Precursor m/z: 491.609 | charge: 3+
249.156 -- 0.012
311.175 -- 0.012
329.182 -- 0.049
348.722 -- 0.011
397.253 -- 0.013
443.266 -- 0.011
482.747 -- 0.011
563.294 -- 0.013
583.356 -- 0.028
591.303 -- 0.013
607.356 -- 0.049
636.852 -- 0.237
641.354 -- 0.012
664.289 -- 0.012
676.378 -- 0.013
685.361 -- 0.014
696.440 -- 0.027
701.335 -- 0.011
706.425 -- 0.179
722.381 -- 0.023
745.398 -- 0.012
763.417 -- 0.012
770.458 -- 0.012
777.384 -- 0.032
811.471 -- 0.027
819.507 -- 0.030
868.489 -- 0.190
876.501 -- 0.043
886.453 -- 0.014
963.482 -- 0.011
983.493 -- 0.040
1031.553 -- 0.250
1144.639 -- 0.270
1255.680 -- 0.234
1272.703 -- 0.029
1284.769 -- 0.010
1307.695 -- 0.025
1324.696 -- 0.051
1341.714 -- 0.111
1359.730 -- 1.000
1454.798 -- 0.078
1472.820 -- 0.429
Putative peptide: ISQLYGDLK[Carboxymethyl]HLK - 0.75
Precursor neutral mass: 1471.805 Da
Explained peaks: 397.253 [y3] | 583.356 [y4] | 696.440 [y5] | 348.722 [y5²⁺] | 811.471 [y6] | 868.489 [y7] | 1031.553 [y8] | 1144.639 [y9] | 1272.703 [y10] | 636.852 [y10²⁺] | 1359.730 [y11] | 329.182 [b3] | 777.384 [b7] | 1255.680 [y10-NH3] | 1341.714 [y11-H2O] | 311.175 [b3-H2O] | 1472.820 [precursor]

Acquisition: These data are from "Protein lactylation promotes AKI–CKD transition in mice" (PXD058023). Sample source (organism): Mus musculus. Sample conditions: material: kidney. Protease: trypsin. Measured on timsTOF Pro. Multiply charged fragments may be listed at their singly charged m/z, since the data were charge-deconvoluted.